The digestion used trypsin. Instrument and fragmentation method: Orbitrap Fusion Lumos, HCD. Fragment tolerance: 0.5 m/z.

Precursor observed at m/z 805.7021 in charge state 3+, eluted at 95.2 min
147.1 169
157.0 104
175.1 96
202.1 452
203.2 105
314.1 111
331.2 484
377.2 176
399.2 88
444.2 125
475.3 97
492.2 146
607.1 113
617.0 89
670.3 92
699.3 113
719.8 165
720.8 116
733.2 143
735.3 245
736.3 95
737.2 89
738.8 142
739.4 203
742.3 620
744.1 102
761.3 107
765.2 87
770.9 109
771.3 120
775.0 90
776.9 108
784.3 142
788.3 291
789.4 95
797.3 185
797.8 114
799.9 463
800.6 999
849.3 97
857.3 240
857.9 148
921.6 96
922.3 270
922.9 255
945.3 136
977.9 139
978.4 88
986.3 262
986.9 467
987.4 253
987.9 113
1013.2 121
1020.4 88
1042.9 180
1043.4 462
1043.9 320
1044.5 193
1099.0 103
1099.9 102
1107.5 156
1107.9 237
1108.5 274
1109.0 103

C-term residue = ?
K, that is, lysine.

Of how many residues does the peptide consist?
Residues: 20.

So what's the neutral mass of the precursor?
2414.084 Da, i.e. (m/z − 1.00728) × 3.

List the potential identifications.
SNELEEFKAEC(+57.02)ETLKDDTEK
How sure: high, 99%

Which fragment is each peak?
147.1: y1
377.2: y3
492.2: y4
607.1: y5
735.3: y6
719.8: y12^2
857.3: y14^2
986.9: y16^2
1043.4: y17^2
1107.5: y18^2
202.1: b2
331.2: b3
444.2: b4
849.3: b7
314.1: b3-NH3
475.3: y8^2 or y4-NH3
784.3: b13^2 or y13^2
799.9: precursor-H2O^3
736.3: y6 iso1

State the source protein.
Band 4.1-like protein 5 (Epb41l5, Q8BGS1), residues 488 to 507.

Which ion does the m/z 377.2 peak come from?
The ion y3 accounts for m/z 377.2: the last 3 residues (TEK), charge 1+.

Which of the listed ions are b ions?
b2, b3, b4 and b7.

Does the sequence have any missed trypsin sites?
2, namely after K8 and K15.